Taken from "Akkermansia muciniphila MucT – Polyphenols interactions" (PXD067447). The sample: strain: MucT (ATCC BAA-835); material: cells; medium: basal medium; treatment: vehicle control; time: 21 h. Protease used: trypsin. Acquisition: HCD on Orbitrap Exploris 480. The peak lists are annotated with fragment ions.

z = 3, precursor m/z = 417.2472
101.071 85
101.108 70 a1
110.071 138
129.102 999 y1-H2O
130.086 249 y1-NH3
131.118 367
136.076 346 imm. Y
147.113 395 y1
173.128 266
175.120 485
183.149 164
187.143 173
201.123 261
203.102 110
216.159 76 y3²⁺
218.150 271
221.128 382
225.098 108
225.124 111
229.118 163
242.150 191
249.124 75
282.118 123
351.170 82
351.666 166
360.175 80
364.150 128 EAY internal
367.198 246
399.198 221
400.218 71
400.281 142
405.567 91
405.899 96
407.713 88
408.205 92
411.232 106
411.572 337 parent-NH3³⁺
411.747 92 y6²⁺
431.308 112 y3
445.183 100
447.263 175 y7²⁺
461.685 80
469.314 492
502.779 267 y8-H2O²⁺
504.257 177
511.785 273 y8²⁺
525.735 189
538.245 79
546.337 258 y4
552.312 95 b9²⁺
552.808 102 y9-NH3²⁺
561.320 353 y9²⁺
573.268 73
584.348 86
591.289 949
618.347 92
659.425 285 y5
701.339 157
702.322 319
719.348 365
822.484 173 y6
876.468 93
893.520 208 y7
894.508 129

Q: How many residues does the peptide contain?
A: It has 10 residues.

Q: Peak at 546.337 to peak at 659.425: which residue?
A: Gap of 113.088 observed, consistent with residue mass 113.084 for leucine or isoleucine (L/I).

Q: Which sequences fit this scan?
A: KVEAYLDRKK
P(correct): 99%

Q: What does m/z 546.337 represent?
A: The peak at m/z 546.337 is the ion y4, which here means the last 4 residues (DRKK), charge 1+.

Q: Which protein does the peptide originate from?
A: Uncharacterized protein (Amuc_2112, B2UPP3), residues 408 to 417.

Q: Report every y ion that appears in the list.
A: y1, y3, y4, y5, y6, y7, y8 and y9.

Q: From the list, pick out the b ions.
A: b9.